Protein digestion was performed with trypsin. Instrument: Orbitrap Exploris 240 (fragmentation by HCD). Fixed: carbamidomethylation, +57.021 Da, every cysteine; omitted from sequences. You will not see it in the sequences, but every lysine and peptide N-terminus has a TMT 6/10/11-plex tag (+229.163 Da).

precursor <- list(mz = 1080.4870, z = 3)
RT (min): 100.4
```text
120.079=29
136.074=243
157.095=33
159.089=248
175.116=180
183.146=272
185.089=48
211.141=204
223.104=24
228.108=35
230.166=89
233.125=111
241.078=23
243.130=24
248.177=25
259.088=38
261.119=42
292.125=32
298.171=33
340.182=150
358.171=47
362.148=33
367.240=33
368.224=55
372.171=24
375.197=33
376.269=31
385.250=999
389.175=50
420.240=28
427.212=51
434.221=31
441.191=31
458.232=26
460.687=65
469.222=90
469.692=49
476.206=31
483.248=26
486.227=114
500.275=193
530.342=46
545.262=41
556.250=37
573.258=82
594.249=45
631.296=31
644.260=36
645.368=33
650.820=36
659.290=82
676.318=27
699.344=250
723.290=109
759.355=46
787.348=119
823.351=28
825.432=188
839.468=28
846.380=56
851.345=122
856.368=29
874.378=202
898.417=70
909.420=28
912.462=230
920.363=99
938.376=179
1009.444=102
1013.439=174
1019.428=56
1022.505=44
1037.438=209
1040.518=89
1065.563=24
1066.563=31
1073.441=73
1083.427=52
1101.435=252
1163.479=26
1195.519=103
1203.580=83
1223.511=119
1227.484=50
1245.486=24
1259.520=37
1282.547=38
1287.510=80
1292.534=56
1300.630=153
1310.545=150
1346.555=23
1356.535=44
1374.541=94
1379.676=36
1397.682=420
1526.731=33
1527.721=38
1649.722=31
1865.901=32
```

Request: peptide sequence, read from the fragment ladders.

With a charge of 3+, the precursor at m/z 1080.4870 amounts to 3238.439 Da as a neutral molecule.

We read the y series from the C-terminus, starting from water plus a proton (19.018):
y1 175.116: +156.098 = R
y3 385.250: +210.134 = a gap that fits L/I + P (order open)
y4 500.275: +115.025 = D
y(n) 825.432: +325.157 = an unread stretch
y(n) 912.462: +87.030 = S
y(n) 1040.518: +128.056 = Q
y(n) 1203.580: +163.062 = Y
y(n) 1300.630: +97.050 = P
y(n) 1397.682: +97.052 = P
y(n) 1526.731: +129.049 = E
y(n) 1865.901: +339.170 = an unread stretch
Gap between the last y ion and the whole peptide (MH+): 1373.55 = an unread stretch

The b series goes from the N-terminus, and its starting value is a proton (1.007):
b2 434.221: +433.214 = a gap that fits G + M(+15.99), after taking off the terminal +229.16 (order open)
b3 594.249: +160.028 = C(+57.02)
b4 723.290: +129.041 = E
b5 851.345: +128.055 = Q
b6 938.376: +87.031 = S
b7 1101.435: +163.059 = Y
b8 1287.510: +186.075 = W
b9 1374.541: +87.031 = S

Partial sequence: [433.214 Da]CEQSYWS[339.170 Da]EPPYQS[325.157 Da]D[210.134 Da]R.

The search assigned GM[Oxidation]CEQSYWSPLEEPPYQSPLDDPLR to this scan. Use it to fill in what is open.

433.214 Da is [TMT6plex]-GM[Oxidation], whose residues add up to 433.220.
339.170 Da is PLE, whose residues add up to 339.179.
325.157 Da is PLD, whose residues add up to 325.164.
210.134 Da is PL, whose residues add up to 210.137.
Whole peptide: calculated 3238.479 Da, measured 3238.439.

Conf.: 99%
Annotation: 136.074 Imm-Y, 157.095 SP-CO internal, 159.089 Imm-W, 175.116 y1, 183.146 PL-CO internal, 185.089 SP internal, 211.141 PL internal, 230.166 tag ion, 233.125 PY-CO internal, 241.078 EE-H2O internal, 243.130 LE internal, 259.088 EE internal, 261.119 PY internal, 292.125 YQ internal, 298.171 SPL internal, 340.182 PLE internal, 358.171 PPY internal, 367.240 y3-H2O, 368.224 y3-NH3, 372.171 LEE internal, 385.250 y3, 389.175 PYQ internal, 427.212 SPLE internal, 434.221 b2, 441.191 PLDD internal, 469.222 PLEE internal, 476.206 PYQS internal, 483.248 y4-NH3, 486.227 PPYQ internal, 500.275 y4, 573.258 PPYQS internal, 594.249 b3, 650.820 y11^2, 659.290 b4-CH4SO, 699.344 y12^2, 723.290 b4, 787.348 b5-CH4SO, 823.351 a5, 825.432 y7, 851.345 b5, 874.378 b6-CH4SO, 912.462 y8, 920.363 b6-H2O, 938.376 b6, 1022.505 y9-H2O, 1037.438 b7-CH4SO, 1040.518 y9, 1073.441 a7, 1083.427 b7-H2O, 1101.435 b7, 1203.580 y10, 1223.511 b8-CH4SO, 1259.520 a8, 1287.510 b8, 1300.630 y11, 1310.545 b9-CH4SO, 1346.555 a9, 1356.535 b9-H2O, 1374.541 b9, 1379.676 y12-H2O, 1397.682 y12, 1526.731 y13, 1527.721 y13 M+1, 1649.722 b12-CH4SO, 1865.901 y16